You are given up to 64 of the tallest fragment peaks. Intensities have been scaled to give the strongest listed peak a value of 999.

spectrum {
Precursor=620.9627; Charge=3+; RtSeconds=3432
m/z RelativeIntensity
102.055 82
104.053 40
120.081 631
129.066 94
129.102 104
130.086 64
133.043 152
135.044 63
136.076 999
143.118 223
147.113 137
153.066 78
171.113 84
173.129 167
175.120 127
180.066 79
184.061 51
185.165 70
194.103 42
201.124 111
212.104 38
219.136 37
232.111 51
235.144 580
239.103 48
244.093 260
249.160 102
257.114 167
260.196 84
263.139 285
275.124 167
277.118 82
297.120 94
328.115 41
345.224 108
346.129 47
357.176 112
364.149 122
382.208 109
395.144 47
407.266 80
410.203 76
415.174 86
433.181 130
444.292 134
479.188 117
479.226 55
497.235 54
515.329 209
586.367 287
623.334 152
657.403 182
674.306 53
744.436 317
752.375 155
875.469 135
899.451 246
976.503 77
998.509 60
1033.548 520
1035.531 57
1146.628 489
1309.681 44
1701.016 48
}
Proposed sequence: EQGISSTC[Carbamidomethyl]VFESEFLK
Chance of being right: 0.90
Formula: C81H125N19O29S
Calculated monoisotopic mass: 1859.8611 Da
Mass error: +2.8 ppm
Bonds covered: 7 of 15
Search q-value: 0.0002
Observed mass: 1859.866 Da
Order not shown by the fragments: E1-C8, S12-E13
Identified fragments: {"147.113": "y1+", "260.196": "y2+", "407.266": "y3+", "623.334": "y5+", "752.375": "y6+", "899.451": "y7+", "998.509": "y8+", "129.102": "y1-H2O+", "130.086": "y1-NH3+", "297.120": "b3-H2O+", "410.203": "b4-H2O+", "497.235": "b5-H2O+", "102.055": "a1+", "120.081": "imm. F", "133.043": "imm. C(cam)"}

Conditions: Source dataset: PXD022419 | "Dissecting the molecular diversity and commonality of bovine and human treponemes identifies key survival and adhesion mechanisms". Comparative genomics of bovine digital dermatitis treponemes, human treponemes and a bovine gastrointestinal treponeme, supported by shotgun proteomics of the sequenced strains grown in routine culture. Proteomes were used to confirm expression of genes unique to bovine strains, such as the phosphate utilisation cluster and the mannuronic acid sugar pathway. Sample conditions: organism: Treponema pedis; material: cell pellet. Enzymatic digestion was performed using trypsin. Note that the instrument was Q Exactive.